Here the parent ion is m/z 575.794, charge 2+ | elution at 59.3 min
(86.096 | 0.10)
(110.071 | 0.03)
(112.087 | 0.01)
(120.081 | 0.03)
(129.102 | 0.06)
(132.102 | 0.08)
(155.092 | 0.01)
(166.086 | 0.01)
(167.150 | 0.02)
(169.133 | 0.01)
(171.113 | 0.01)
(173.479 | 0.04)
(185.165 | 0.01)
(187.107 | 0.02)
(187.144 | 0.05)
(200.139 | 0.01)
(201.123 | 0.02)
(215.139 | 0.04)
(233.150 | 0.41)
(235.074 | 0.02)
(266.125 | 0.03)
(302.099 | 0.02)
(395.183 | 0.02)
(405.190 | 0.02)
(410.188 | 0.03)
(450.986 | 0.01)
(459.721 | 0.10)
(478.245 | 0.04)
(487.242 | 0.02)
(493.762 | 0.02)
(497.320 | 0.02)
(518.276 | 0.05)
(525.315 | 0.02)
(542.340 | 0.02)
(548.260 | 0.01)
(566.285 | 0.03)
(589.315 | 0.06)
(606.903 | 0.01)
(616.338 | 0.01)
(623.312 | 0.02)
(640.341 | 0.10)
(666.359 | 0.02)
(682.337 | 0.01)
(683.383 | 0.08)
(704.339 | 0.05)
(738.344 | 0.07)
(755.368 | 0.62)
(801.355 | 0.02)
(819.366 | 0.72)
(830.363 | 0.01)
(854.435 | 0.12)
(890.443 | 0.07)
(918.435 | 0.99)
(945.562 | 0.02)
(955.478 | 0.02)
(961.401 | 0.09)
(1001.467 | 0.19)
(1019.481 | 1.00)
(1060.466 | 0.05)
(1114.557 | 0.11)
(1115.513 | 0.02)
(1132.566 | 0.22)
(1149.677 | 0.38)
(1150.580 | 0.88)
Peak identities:
m/z 132.102: y1+
m/z 233.150: y2+
m/z 405.190: b3+
m/z 518.276: b4+
m/z 589.315: b5+
m/z 704.339: b6+
m/z 819.366: b7+
m/z 410.188: b7++
m/z 918.435: b8+
m/z 459.721: b8++
m/z 1019.481: b9+
m/z 215.139: y2-H2O+
m/z 525.315: b5-CH4SO+
m/z 640.341: b6-CH4SO+
m/z 755.368: b7-CH4SO+
m/z 801.355: b7-H2O+
m/z 854.435: b8-CH4SO+
m/z 955.478: b9-CH4SO+
m/z 1001.467: b9-H2O+
m/z 890.443: a8+
m/z 1150.580: prec+
m/z 201.123: VT internal
m/z 302.099: ADD internal
m/z 86.096: immonium L/I
m/z 112.087: immonium R-NH3
Candidates:
1. RM(+15.99)TLADDVTL, probability 99%
Calculated mass: 1149.5700 Da
Share of listed intensity explained: 78%
Bonds covered: 7 of 9
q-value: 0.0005
Protein match: 26S proteasome regulatory subunit 4 (PSMC1, P62191)
Protein positions: 371-380
Taxon: Homo sapiens
Order not shown by the fragments: R1-T3

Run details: This sample is of Homo sapiens origin. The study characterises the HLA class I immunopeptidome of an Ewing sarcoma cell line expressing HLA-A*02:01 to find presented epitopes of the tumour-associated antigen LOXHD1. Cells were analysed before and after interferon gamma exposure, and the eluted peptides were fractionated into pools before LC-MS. Conditions of this sample: run type: fraction series; strain: SK-N-MC expressing HLA-A*02:01; material: cells; health: Ewing sarcoma; treatment: untreated; extract: HLA class I peptides (bb7.2 immunoprecipitation); fraction: 3. Protease: none. Measurements were performed with Orbitrap Fusion as the instrument.